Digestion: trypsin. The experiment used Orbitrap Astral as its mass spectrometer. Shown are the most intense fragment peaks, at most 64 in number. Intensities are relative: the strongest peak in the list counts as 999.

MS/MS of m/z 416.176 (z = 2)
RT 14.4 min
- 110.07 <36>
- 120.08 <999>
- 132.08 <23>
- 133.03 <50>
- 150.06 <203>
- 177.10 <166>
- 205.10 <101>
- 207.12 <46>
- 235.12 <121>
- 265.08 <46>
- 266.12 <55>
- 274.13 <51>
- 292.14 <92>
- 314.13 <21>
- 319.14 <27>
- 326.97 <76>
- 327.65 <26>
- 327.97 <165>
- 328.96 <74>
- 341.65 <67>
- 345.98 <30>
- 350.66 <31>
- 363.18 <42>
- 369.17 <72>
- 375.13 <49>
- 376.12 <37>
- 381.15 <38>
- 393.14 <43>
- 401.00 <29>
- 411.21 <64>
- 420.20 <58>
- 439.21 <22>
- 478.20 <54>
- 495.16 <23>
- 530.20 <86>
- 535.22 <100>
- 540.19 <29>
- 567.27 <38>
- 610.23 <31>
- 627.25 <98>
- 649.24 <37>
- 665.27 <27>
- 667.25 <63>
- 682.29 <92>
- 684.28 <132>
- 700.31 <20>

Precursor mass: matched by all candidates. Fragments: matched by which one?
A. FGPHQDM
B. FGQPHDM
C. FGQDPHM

Best fit: A
Compare the matched b and y ions: 12 for A, 9 for B and 7 for C.

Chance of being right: 99%
Peak annotations:
* 120.08 = Imm-F
* 150.06 = y1
* 177.10 = a2
* 684.28 = y6
* 235.12 = int PH
* 205.10 = b2
* 627.25 = y5
* 292.14 = int GPH
* 682.29 = b6
* 530.20 = y4
* 341.65 = b6^2+
* 411.21 = a4
* 667.25 = y6-17
* 420.20 = int GPHQ
* 266.12 = int HQ
* 478.20 = int PHQD
* 375.13 = y3-18
* 265.08 = y2
* 207.12 = int PH-28
* 393.14 = y3
* 363.18 = int PHQ
* 567.27 = b5
* 381.15 = int HQD
* 376.12 = y3-17
* 110.07 = Imm-H
* 610.23 = y5-17
* 665.27 = b6-17
* 439.21 = b4
* 314.13 = y5^2+